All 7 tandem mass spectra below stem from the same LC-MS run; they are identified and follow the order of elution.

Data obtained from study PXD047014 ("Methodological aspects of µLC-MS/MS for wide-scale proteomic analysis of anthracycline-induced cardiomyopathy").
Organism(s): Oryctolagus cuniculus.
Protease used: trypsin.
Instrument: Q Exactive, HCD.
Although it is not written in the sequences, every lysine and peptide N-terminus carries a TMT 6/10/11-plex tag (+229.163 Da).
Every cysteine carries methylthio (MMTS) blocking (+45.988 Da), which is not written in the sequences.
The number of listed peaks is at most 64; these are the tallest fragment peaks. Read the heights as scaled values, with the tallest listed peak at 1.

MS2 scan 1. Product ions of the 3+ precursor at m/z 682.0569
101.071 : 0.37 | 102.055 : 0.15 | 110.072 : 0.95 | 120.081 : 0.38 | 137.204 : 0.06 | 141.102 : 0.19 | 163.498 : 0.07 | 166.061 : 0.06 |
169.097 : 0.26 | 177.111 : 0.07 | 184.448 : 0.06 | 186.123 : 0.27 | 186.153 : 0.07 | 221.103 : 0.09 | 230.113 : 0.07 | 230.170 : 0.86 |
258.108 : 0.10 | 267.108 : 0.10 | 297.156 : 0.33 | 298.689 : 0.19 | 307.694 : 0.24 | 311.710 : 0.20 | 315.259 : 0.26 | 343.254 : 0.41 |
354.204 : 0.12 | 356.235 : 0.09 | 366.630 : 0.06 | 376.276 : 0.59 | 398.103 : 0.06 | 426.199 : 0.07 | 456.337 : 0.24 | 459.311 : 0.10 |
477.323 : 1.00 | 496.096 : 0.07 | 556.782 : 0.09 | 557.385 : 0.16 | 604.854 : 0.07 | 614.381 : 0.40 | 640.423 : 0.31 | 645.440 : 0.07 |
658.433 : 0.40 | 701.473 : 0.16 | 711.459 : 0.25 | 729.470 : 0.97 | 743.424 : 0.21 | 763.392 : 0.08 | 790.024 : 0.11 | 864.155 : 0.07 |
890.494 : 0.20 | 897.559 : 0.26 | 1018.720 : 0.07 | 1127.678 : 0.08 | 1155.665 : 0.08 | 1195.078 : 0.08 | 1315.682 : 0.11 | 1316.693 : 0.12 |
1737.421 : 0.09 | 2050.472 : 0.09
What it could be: {"ILTTAPAQEFEHTK": 0.99}
What each peak is:
376.276	y1
477.323	y2
614.381	y3
307.694	y3^2
743.424	y4
890.494	y5
1315.682	y9
343.254	b1
456.337	b2
557.385	b3
658.433	b4
729.470	b5
897.559	b7
459.311	y2-18
298.689	y3-18^2
640.423	b4-18
711.459	b5-18
315.259	a1
701.473	a5
141.102	internal-AP-28
169.097	internal-AP
230.113	internal-QE-28
258.108	internal-QE
267.108	internal-EH
297.156	internal-PAQ
426.199	internal-PAQE
101.071	Imm-Q
102.055	Imm-E
110.072	Imm-H
120.081	Imm-F
230.170	tag ion
1316.693	y9 13C

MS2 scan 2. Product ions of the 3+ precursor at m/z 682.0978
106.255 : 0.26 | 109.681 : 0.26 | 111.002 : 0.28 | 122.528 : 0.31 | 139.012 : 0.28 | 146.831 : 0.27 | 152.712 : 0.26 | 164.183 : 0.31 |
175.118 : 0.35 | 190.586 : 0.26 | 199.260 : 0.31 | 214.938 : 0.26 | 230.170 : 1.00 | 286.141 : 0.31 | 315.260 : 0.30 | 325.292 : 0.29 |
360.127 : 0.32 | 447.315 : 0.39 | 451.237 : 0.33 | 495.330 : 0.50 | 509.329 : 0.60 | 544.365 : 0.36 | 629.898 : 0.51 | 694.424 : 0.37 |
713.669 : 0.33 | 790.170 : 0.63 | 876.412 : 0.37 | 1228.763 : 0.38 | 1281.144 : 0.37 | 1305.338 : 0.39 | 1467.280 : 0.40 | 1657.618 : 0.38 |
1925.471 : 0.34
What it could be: {"LKPGYLQELPAK": 0.90}
What each peak is:
447.315	y2
544.365	y3
509.329	b5^2
629.898	b7^2
694.424	b8^2
315.260	a1
230.170	tag ion

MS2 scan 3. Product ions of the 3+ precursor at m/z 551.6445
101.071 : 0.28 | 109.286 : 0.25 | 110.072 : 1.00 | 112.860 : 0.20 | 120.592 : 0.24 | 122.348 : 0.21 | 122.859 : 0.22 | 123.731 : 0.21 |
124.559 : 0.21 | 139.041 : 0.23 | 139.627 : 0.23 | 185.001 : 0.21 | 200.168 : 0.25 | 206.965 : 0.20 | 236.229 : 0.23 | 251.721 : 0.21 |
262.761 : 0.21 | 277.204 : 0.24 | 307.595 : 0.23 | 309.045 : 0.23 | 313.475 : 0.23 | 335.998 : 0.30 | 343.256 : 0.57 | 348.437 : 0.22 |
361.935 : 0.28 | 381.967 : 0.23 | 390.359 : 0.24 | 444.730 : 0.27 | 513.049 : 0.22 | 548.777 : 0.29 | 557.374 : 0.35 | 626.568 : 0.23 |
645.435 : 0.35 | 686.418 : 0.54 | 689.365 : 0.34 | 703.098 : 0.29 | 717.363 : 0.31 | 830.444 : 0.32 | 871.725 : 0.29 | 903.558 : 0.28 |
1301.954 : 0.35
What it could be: {"LPCQLHEVIVAR": 0.90}
What each peak is:
557.374	y5
686.418	y6
343.256	b1
717.363	b4
830.444	b5
548.777	b7^2
689.365	a4
101.071	Imm-Q
110.072	Imm-H

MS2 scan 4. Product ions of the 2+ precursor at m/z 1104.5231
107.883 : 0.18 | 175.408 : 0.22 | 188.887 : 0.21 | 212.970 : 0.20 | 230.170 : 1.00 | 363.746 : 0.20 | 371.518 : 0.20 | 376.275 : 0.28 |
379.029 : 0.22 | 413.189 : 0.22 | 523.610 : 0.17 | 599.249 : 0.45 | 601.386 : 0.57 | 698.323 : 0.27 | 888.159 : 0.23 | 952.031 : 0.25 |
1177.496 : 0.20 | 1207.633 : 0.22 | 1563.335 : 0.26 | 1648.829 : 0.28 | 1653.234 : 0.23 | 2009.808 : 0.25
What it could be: {"GYCVMQGYWDEPQK": 0.90}
What each peak is:
376.275	y1
601.386	y3
599.249	b3
698.323	b4
1177.496	b8
230.170	tag ion

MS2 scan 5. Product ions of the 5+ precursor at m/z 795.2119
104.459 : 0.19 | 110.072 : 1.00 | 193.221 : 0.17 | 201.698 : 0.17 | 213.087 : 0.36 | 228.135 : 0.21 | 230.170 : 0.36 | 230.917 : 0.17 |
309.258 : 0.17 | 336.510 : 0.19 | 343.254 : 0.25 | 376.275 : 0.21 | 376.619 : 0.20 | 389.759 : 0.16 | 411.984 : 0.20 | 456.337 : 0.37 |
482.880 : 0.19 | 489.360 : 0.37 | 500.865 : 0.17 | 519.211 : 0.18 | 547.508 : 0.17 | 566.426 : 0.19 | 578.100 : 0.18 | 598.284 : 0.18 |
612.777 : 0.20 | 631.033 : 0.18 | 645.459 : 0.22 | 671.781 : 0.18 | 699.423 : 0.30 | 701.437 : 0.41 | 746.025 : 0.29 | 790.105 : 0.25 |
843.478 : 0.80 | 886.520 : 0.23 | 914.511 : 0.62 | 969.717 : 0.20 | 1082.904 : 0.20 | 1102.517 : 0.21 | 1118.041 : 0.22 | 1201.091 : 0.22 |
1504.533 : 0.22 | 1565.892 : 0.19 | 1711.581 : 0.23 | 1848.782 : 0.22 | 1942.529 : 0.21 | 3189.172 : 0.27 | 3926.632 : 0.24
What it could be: {"LLQDSGAPDGTLNIIHGQHEAVNFICDHPDIK": 0.90}
What each peak is:
376.275	y1
489.360	y2
701.437	y4
1102.517	y7
1118.041	y17^2
343.254	b1
456.337	b2
699.423	b4
843.478	b6
914.511	b7
886.520	a7
598.284	internal-PDGTLN
110.072	Imm-H
230.170	tag ion

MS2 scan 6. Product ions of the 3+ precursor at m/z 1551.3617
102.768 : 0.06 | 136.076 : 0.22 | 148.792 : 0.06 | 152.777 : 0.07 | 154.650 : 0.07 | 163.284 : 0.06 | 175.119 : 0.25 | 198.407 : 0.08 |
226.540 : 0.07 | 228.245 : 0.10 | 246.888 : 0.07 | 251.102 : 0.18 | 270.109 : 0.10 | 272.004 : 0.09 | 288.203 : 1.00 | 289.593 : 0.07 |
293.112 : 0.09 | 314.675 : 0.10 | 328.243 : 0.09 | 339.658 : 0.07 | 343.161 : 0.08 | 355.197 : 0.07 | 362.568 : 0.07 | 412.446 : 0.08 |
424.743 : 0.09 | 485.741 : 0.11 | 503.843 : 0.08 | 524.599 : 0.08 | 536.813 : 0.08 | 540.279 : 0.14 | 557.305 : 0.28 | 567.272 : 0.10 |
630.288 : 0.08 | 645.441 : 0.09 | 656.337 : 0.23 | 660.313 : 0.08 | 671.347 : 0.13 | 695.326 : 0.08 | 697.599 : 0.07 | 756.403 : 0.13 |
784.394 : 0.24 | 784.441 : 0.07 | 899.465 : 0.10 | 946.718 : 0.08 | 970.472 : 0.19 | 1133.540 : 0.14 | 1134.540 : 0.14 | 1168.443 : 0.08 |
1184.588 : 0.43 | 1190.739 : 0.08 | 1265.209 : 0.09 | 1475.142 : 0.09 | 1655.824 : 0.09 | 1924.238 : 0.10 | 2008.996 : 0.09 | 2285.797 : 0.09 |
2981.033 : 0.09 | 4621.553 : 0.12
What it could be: {"TMGHQWYWSYEYTDYEDLNFDSYMIPTSDLNPGDLR": 0.90}
What each peak is:
175.119	y1
288.203	y2
557.305	y5
671.347	y6
899.465	y8
1184.588	y11
656.337	b4
784.394	b5
970.472	b6
485.741	b6^2
1133.540	b7
567.272	b7^2
660.313	b8^2
540.279	y5-17
756.403	a5
251.102	internal-SY
270.109	internal-PGD
293.112	internal-YE
343.161	internal-DLN
136.076	Imm-Y
1134.540	b7 13C

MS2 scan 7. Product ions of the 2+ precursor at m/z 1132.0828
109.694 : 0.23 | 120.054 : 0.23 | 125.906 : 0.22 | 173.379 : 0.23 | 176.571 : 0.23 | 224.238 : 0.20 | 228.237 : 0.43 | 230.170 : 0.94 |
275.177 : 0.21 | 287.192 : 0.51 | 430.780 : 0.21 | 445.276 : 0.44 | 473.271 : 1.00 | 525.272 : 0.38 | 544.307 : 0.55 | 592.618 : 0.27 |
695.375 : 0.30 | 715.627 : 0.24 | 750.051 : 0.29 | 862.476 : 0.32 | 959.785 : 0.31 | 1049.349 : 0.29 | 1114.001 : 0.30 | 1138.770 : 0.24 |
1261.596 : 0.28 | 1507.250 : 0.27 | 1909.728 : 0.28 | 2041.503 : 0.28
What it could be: {"GWAPTFIGYSMQGLCK": 0.90}
What each peak is:
525.272	y2
695.375	y4
1261.596	y9
287.192	b1
473.271	b2
544.307	b3
445.276	a2
230.170	tag ion